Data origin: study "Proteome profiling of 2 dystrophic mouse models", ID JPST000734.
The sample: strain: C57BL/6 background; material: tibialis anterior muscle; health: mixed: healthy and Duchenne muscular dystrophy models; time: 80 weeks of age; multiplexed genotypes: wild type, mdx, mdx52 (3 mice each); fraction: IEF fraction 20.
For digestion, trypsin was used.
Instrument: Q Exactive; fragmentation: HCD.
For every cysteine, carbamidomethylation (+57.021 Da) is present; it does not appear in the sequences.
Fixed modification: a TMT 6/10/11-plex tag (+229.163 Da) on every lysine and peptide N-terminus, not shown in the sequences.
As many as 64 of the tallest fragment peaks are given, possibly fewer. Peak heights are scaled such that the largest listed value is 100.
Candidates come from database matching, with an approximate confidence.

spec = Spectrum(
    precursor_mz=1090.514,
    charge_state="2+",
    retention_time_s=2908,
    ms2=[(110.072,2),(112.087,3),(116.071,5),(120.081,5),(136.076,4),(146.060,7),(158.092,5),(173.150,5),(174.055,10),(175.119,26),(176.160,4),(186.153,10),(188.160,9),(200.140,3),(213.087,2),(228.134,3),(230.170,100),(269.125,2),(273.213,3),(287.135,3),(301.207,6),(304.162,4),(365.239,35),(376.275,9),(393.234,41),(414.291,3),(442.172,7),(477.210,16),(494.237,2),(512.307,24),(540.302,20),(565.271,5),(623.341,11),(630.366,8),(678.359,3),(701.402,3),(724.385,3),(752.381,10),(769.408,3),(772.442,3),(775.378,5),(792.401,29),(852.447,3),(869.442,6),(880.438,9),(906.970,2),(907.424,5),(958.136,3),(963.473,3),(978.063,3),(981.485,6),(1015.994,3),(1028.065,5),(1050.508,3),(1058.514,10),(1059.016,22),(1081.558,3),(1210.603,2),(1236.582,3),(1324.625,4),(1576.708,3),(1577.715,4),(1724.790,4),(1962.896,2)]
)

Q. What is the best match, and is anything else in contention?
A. YFM[+15.9949]EQTVEDNLAW[+3.9949]ER
Confidence in the match: 90%

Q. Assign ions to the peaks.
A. 175.119 -> y1, 304.162 -> y2, 494.237 -> y3, 565.271 -> y4, 678.359 -> y5, 792.401 -> y6, 907.424 -> y7, 1236.582 -> y10, 393.234 -> b1, 540.302 -> b2, 158.092 -> y1-NH3, 287.135 -> y2-NH3, 477.210 -> y3-NH3, 775.378 -> y6-NH3, 623.341 -> b3-CH4SO, 752.381 -> b4-CH4SO, 880.438 -> b5-CH4SO, 981.485 -> b6-CH4SO, 1324.625 -> b9-CH4SO, 365.239 -> a1, 512.307 -> a2, 1058.514 -> parent-CH4SO++, 200.140 -> NL-CO internal, 228.134 -> NL internal, 112.087 -> Imm-R-NH3, 120.081 -> Imm-F, 136.076 -> Imm-Y, 230.170 -> tag ion, 1059.016 -> parent-CH4SO++ iso1